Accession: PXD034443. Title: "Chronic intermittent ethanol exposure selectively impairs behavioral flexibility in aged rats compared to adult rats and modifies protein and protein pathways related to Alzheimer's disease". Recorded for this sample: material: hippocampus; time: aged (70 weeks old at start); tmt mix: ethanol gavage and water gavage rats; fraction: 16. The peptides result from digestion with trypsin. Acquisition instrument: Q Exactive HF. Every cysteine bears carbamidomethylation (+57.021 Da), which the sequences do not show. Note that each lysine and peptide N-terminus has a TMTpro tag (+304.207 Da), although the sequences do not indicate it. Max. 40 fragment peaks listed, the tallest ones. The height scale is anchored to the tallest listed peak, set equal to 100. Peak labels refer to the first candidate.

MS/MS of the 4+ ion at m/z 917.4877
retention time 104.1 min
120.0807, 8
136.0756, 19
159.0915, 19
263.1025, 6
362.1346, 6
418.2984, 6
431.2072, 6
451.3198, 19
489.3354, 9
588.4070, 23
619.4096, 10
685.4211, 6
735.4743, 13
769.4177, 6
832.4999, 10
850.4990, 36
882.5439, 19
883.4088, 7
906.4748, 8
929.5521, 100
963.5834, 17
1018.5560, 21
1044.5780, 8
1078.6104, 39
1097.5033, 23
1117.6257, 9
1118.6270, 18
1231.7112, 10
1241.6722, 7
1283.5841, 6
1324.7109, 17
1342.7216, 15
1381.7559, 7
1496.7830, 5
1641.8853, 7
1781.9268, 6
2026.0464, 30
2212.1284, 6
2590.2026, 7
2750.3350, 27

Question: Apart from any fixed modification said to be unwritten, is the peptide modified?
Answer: No modifications to list.

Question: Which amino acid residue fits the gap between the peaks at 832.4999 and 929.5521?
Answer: With a residue mass of 97.0528, proline (P) matches the gap of 97.0522.

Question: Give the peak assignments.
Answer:
ion	m/z
imm(F)	120.08
imm(Y)	136.08
imm(W)	159.09
int(FD)	263.10
b(1)	418.30
int(WPF)	431.21
y(1)	451.32
b(2)	489.34
b(3)	588.41
b(4)	735.47
y(4)	832.50
b(5)	850.50
y(5)	929.55
b(6)	963.58
y(6)	1044.58
b(7)	1078.61
b(8)	1241.67
b(9)-H2O	1324.71
b(9)	1342.72
y(9)	1381.76
y(10)	1496.78
b(11)	1641.89
y(12)	1781.93
y(14)	2026.05
y(15)	2212.13

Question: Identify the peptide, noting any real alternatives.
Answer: LAVFDLDYTLWPFWVDTHVDPPFHK (confidence 99%)

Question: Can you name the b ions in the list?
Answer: b1, b2, b3, b4, b5, b6, b7, b8, b9 and b11.